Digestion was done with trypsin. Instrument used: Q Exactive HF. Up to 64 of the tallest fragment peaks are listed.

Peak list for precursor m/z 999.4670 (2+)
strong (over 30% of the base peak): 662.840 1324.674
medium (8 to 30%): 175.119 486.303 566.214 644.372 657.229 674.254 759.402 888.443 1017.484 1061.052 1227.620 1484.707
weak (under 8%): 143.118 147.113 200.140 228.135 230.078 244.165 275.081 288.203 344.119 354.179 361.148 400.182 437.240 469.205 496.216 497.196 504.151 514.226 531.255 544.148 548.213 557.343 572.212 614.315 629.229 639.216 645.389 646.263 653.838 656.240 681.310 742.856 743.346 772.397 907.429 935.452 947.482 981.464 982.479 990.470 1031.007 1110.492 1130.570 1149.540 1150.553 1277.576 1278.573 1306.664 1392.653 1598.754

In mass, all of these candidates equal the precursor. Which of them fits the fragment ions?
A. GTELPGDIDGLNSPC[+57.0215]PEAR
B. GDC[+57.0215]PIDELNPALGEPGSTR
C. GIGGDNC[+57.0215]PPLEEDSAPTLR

Candidate C, GIGGDNC[+57.0215]PPLEEDSAPTLR. Matches (b and y ions) = 1 for A, 1 for B and 21 for C.

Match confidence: 99%
Assignments: {"1324.674": "y12+", "662.840": "y12++", "1227.620": "y11+", "486.303": "y4+", "1017.484": "y9+", "888.443": "y8+", "674.254": "b7+", "644.372": "y6+", "657.229": "b7-NH3+", "1484.707": "y13+", "759.402": "y7+", "175.119": "y1+", "1130.570": "y10+", "1306.664": "y12-H2O+", "557.343": "y5+", "656.240": "b7-H2O+", "497.196": "b6-NH3+", "646.263": "a7+", "742.856": "y13++", "143.118": "a2+", "514.226": "b6+", "344.119": "GGDN internal", "1598.754": "y14+", "681.310": "PPLEED internal", "437.240": "PPLE internal", "614.315": "y11++", "275.081": "NC[+57.0215] internal", "990.470": "parent-H2O++", "496.216": "b6-H2O+", "653.838": "y12-H2O++", "200.140": "a3+", "400.182": "b5+", "288.203": "y2+", "228.135": "b3+", "230.078": "DN internal", "1110.492": "b11+"}